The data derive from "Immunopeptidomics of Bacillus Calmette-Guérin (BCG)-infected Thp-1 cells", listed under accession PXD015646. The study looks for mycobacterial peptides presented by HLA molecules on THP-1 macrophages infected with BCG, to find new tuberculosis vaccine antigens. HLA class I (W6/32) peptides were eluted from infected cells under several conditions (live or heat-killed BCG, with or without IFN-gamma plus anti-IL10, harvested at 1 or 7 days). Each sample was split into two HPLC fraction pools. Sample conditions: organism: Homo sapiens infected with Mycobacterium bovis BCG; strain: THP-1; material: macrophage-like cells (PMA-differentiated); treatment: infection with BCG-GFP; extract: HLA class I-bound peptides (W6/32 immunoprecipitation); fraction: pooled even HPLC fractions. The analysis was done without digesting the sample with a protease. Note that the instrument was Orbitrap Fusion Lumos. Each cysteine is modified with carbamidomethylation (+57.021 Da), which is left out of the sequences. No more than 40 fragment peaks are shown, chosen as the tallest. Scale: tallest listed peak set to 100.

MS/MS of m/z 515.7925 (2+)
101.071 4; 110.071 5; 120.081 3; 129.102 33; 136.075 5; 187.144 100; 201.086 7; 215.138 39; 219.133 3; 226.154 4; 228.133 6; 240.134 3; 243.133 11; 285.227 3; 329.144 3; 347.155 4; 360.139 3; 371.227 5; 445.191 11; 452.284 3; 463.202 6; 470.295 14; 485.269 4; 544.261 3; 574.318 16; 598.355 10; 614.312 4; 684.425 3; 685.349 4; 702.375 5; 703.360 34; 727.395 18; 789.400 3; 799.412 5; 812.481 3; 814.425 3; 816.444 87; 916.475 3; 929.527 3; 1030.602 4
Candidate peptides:
#1 TLIEKVQEA	0.99
Modified residues: none
Chemical formula: C45H79N11O16
Calculated monoisotopic mass: 1029.5706 Da
Bond coverage: 6 of 8
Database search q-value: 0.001
Protein match: Histone-lysine N-methyltransferase 2B (KMT2B, Q9UMN6)
Residues: 2437-2445
Measured neutral mass: 1029.570 Da
Order not fixed by the main ion series: K5-V6, E8-A9
Peak annotations: 347.155 y3, 574.318 y5, 703.360 y6, 816.444 y7, 929.527 y8, 215.138 b2, 684.425 b6, 812.481 b7, 201.086 y2-H2O, 329.144 y3-H2O, 685.349 y6-H2O, 799.412 y7-NH3, 187.144 a2, 228.133 VQ internal, 243.133 IE internal, 371.227 IEK internal, 470.295 IEKV internal, 485.269 EKVQ internal, 101.071 Imm-Q